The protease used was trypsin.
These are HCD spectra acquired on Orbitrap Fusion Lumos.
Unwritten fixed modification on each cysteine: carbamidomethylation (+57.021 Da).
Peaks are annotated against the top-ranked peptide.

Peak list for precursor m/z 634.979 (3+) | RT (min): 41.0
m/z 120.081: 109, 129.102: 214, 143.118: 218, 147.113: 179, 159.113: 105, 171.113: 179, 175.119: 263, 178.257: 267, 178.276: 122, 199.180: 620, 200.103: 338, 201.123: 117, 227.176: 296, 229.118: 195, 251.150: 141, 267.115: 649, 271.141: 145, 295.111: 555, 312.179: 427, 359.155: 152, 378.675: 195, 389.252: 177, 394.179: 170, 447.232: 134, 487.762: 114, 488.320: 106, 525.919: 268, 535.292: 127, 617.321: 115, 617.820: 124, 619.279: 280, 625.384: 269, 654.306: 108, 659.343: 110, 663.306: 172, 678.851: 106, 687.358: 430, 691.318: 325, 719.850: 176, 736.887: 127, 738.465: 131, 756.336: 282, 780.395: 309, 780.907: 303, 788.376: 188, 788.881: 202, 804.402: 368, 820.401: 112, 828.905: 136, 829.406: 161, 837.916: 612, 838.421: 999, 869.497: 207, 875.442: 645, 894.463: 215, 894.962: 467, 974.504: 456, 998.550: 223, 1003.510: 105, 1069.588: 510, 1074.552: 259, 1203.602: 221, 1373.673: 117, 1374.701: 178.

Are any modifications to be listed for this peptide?
None to report.

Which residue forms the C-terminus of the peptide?
Arginine (R)

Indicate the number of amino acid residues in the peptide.
17 residues long.

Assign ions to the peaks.
y1 +R 175.12; y4 +GTN 447.23; y6 +GD 619.28; y7 +H 756.34; y7++ 378.68; y12++ 663.31; y13++ +L 719.85; y14++ +H 788.38; y14+++ 525.92; y15++ +V 837.92; y16++ +L 894.46; b2 +DL 229.12; y12-H2O++ 654.31; y15-H2O++ 828.91; y15-NH3++ 829.41; a2 201.12; y14++ isotope 788.88; y15++ isotope 838.42

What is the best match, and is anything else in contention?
{"DLVHLSHTMLHGDGTNR": 0.99}